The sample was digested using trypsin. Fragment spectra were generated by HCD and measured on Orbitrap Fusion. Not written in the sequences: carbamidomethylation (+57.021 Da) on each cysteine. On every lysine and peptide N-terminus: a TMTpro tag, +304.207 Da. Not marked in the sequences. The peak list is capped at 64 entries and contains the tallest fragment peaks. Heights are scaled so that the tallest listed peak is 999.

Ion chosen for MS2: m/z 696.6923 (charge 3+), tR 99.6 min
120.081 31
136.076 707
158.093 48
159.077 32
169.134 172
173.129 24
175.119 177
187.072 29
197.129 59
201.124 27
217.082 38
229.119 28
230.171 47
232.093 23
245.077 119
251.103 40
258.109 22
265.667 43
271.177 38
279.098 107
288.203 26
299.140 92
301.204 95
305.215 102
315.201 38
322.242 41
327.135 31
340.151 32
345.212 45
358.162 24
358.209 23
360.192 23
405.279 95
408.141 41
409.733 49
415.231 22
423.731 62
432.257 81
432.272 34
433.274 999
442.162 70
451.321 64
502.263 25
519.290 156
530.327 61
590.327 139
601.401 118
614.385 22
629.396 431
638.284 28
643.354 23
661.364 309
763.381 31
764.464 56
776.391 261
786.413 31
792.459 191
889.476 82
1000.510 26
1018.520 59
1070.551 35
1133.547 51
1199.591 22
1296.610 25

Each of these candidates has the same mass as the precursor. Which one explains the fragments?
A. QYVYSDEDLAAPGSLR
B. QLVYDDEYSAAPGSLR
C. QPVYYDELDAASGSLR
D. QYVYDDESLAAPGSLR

Result: C, QPVYYDELDAASGSLR.

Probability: 99%
Peak identities:
175.119 y1
288.203 y2
432.257 y4
519.290 y5
590.327 y6
661.364 y7
776.391 y8
889.476 y9
1018.520 y10
1133.547 y11
1296.610 y12
433.274 b1
530.327 b2
629.396 b3
792.459 b4
1070.551 b6
1199.591 b7
158.093 y1-NH3
271.177 y2-NH3
358.209 y3-NH3
415.231 y4-NH3
502.263 y5-NH3
643.354 y7-H2O
1000.510 y10-H2O
405.279 a1
601.401 a3
764.464 a4
159.077 int(AS)
169.134 int(PV-CO)
173.129 int(SL-CO)
187.072 int(DA)
197.129 int(PV)
201.124 int(SL)
217.082 int(DE-CO)
229.119 int(LD)
232.093 int(SGS)
245.077 int(DE)
251.103 int(YD-CO)
258.109 int(DAA)
279.098 int(YD)
299.140 int(YY-CO)
327.135 int(YY)
340.151 int(DEL-H2O)
358.162 int(DEL)
360.192 int(PVY)
408.141 int(YDE)
442.162 int(YYD)
638.284 int(PVYYD)
136.076 imm. Y
305.215 tag ion